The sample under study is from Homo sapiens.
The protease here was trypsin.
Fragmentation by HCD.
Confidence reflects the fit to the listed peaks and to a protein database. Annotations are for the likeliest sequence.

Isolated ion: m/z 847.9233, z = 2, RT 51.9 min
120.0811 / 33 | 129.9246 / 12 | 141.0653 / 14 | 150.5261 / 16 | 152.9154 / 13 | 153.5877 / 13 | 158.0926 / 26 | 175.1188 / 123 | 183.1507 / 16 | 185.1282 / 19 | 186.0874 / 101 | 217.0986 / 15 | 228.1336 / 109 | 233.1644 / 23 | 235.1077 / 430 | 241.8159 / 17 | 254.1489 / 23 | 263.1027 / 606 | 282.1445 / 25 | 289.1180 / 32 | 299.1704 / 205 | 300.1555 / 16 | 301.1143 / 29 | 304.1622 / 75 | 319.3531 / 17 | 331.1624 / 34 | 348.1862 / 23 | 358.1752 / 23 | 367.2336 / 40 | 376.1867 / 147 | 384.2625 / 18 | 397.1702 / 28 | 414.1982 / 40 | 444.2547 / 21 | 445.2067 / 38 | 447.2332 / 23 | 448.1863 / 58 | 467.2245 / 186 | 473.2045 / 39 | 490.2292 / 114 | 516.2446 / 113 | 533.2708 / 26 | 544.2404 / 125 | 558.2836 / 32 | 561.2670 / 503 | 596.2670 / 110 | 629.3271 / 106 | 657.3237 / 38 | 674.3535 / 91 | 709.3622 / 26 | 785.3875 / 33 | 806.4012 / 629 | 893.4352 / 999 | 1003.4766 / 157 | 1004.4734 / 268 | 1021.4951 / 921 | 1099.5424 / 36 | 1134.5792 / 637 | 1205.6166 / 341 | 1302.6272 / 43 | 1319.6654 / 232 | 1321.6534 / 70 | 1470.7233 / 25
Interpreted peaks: 175.1188 -> y1 +R; 304.1622 -> y2 +Q[Deamidated]; 467.2245 -> y3 +Y; 596.2670 -> y4 +E; 806.4012 -> y6 +PI; 893.4352 -> y7 +S; 1021.4951 -> y8 +Q; 1134.5792 -> y9 +L; 1205.6166 -> y10 +A; 1319.6654 -> y11 +N; 263.1027 -> b2 +DF; 376.1867 -> b3 +L; 490.2292 -> b4 +N; 561.2670 -> b5 +A; 674.3535 -> b6 +L; 158.0926 -> y1-NH3; 1003.4766 -> y8-H2O; 1004.4734 -> y8-NH3; 1302.6272 -> y11-NH3; 358.1752 -> b3-H2O; 473.2045 -> b4-NH3; 544.2404 -> b5-NH3; 657.3237 -> b6-NH3; 785.3875 -> b7-NH3; 235.1077 -> a2; 533.2708 -> a5; 185.1282 -> int AL; 186.0874 -> int NA; 228.1336 -> int LN; 299.1704 -> int LNA; 120.0811 -> F immonium
Putative peptide: DFLNALQSPIEYQ[Deamidated]R (near certain, 99%)
Theoretical neutral mass: 1693.8312 Da; Error: +0.5 ppm; Explained intensity: 88%; Measured neutral mass: 1693.832 Da